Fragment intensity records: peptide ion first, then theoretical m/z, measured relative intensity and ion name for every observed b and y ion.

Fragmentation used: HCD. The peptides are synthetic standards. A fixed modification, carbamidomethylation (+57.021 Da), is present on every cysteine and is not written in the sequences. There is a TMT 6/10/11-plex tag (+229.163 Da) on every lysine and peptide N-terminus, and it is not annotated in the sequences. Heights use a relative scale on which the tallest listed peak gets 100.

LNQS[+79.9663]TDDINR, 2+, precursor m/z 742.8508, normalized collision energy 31
MZ=175.119|INT=100 = y1
MZ=289.162|INT=12 = y2
MZ=343.254|INT=37 = b1
MZ=402.246|INT=97 = y3
MZ=457.297|INT=23 = b2
MZ=517.273|INT=57 = y4
MZ=585.356|INT=15 = b3
MZ=632.300|INT=4 = y5
MZ=733.348|INT=16 = y6
MZ=968.429|INT=9 = b6
MZ=1028.404|INT=2 = y8
MZ=1083.456|INT=4 = b7

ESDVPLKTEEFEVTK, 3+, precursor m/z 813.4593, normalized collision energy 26
MZ=359.213|INT=10 = b1
MZ=376.276|INT=14 = y1
MZ=446.245|INT=6 = b2
MZ=477.323|INT=22 = y2
MZ=561.272|INT=65 = b3
MZ=576.392|INT=19 = y3
MZ=614.371|INT=25 = b7(2+)
MZ=660.340|INT=23 = b4
MZ=664.895|INT=12 = b8(2+)
MZ=705.434|INT=13 = y4
MZ=729.416|INT=29 = b9(2+)
MZ=784.950|INT=7 = y9(2+)
MZ=793.938|INT=50 = b10(2+)
MZ=852.503|INT=19 = y5
MZ=867.472|INT=18 = b11(2+)
MZ=870.477|INT=4 = b6
MZ=890.019|INT=45 = y11(2+)
MZ=931.993|INT=39 = b12(2+)
MZ=939.553|INT=100 = y12(2+)
MZ=981.545|INT=50 = y6
MZ=1032.051|INT=11 = b14(2+)
MZ=1040.583|INT=23 = y14(2+)
MZ=1110.588|INT=6 = y7
MZ=1211.636|INT=12 = y8

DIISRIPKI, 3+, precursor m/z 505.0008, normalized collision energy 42
MZ=132.102|INT=2 = y1
MZ=293.710|INT=8 = y3(2+)
MZ=345.197|INT=43 = b1
MZ=407.753|INT=49 = b5(2+)
MZ=458.281|INT=56 = b2
MZ=464.295|INT=3 = b6(2+)
MZ=471.819|INT=5 = y6(2+)
MZ=489.360|INT=21 = y2
MZ=512.821|INT=2 = b7(2+)
MZ=528.361|INT=16 = y7(2+)
MZ=571.365|INT=41 = b3
MZ=584.903|INT=31 = y8(2+)
MZ=586.413|INT=100 = y3
MZ=658.397|INT=16 = b4
MZ=699.497|INT=13 = y4
MZ=814.498|INT=2 = b5
MZ=927.582|INT=1 = b6

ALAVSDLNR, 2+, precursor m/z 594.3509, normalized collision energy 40
MZ=175.119|INT=63 = y1
MZ=289.162|INT=9 = y2
MZ=301.207|INT=58 = b1
MZ=402.246|INT=100 = y3
MZ=414.291|INT=42 = b2
MZ=485.328|INT=72 = b3
MZ=517.273|INT=5 = y4
MZ=584.397|INT=30 = b4
MZ=604.305|INT=8 = y5
MZ=671.429|INT=9 = b5
MZ=703.373|INT=8 = y6
MZ=774.410|INT=14 = y7
MZ=786.456|INT=57 = b6
MZ=887.495|INT=11 = y8
MZ=899.540|INT=4 = b7

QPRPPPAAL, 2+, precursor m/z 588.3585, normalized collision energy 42
MZ=132.102|INT=13 = y1
MZ=203.139|INT=9 = y2
MZ=274.176|INT=3 = y3
MZ=354.721|INT=4 = b4(2+)
MZ=358.229|INT=100 = b1
MZ=361.221|INT=3 = y7(2+)
MZ=371.229|INT=13 = y4
MZ=403.248|INT=9 = b5(2+)
MZ=451.774|INT=18 = b6(2+)
MZ=455.282|INT=4 = b2
MZ=468.282|INT=45 = y5
MZ=487.293|INT=21 = b7(2+)
MZ=522.811|INT=12 = b8(2+)
MZ=565.334|INT=64 = y6
MZ=611.383|INT=11 = b3
MZ=818.488|INT=50 = y8
MZ=973.578|INT=5 = b7

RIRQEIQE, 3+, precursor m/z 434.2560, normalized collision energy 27
MZ=148.060|INT=45 = y1
MZ=276.119|INT=10 = y2
MZ=328.232|INT=5 = b3(2+)
MZ=389.203|INT=5 = y3
MZ=392.261|INT=10 = b4(2+)
MZ=456.782|INT=88 = b5(2+)
MZ=513.325|INT=74 = b6(2+)
MZ=577.354|INT=100 = b7(2+)